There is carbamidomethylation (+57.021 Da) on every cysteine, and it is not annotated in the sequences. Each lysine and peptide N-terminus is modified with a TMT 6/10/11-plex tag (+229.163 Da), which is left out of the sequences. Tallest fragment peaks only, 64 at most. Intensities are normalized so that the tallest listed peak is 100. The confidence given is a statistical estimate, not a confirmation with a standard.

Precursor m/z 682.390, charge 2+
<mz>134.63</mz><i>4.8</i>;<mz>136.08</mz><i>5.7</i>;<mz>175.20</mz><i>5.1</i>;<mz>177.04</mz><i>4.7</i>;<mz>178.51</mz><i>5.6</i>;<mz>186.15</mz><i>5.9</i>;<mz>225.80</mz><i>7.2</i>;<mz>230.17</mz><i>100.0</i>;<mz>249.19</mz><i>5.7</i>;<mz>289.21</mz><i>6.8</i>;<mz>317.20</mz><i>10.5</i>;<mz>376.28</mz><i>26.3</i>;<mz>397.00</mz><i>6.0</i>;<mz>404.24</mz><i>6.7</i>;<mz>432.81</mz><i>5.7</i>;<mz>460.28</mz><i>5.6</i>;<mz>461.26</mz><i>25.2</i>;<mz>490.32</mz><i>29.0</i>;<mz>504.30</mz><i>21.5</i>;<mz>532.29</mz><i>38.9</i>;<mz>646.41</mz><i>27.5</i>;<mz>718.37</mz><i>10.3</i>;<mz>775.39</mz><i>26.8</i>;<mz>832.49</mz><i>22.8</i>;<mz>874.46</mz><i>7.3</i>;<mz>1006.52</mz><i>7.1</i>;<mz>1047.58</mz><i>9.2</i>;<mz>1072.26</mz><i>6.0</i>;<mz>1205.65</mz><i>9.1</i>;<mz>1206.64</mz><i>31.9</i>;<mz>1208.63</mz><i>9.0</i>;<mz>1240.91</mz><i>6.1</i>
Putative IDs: {"SSGAWGVNK": "99%"}
Mods: only the fixed ones
Molecular formula: C55[13C]8H100N14[15N]2O17
Monoisotopic mass: 1362.7661 Da
Intensity explained: 74%
Cleavages seen: 8 of 8
From protein: Mitotic checkpoint serine/threonine-protein kinase BUB1 (BUB1, O43683)
Protein positions: 510-518
Organism: Homo sapiens
Order not shown by the fragments: none
Peaks accounted for:
376.28 → y1
490.32 → y2
646.41 → y4
832.49 → y5
1047.58 → y8
317.20 → b1
404.24 → b2
461.26 → b3
532.29 → b4
718.37 → b5
775.39 → b6
874.46 → b7
289.21 → a1
504.30 → a4
230.17 → whole tag

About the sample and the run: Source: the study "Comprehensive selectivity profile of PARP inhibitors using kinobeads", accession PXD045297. The sample was sourced from Homo sapiens. The digest was prepared with trypsin.